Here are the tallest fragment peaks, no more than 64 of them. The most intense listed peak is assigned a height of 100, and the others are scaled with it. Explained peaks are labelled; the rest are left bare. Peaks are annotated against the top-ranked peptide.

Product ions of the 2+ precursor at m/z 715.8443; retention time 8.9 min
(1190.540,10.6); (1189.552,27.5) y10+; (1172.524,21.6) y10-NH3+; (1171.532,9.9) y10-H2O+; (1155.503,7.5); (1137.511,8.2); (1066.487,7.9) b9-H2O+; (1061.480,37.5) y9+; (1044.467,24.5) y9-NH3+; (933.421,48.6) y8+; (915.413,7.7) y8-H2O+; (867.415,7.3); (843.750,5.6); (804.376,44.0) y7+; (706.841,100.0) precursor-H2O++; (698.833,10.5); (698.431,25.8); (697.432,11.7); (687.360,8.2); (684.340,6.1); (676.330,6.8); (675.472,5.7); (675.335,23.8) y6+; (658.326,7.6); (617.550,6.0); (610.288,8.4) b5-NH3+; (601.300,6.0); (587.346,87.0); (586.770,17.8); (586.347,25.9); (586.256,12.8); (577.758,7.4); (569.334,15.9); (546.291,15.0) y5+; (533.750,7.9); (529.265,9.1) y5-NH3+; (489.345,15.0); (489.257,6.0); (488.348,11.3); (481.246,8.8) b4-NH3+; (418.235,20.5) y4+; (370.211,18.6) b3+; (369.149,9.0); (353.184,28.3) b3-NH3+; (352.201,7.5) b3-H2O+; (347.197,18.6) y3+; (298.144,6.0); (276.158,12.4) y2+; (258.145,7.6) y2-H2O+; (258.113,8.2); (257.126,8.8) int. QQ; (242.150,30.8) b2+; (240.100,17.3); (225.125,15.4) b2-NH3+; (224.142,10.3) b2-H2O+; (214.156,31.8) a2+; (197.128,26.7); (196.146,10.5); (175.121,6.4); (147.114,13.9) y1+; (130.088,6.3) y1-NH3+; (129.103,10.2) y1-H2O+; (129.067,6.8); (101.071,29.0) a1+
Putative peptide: QLQQEEEQAAEK
Certainty: 99%
Modified residues: none
Calculated mass: 1429.6685 Da
Protein match: AMP-dependent synthetase/ligase (DEACI_1579, A0A8S0WP26)
Measured neutral mass: 1429.674 Da
Stretches of unproven order: Q1-L2

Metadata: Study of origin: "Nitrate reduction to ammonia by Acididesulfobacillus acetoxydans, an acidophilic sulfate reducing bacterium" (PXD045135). The biological material was derived from Acididesulfobacillus acetoxydans. Experimental condition: strain: DSM 29876; material: cells; medium: anoxic basal medium with glycerol and yeast extract; time: mid-exponential phase; treatment: sulfate as electron acceptor (20 mM sulfate). Protease used: trypsin. Tandem mass spectra were obtained on Orbitrap Exploris 480 by means of HCD fragmentation.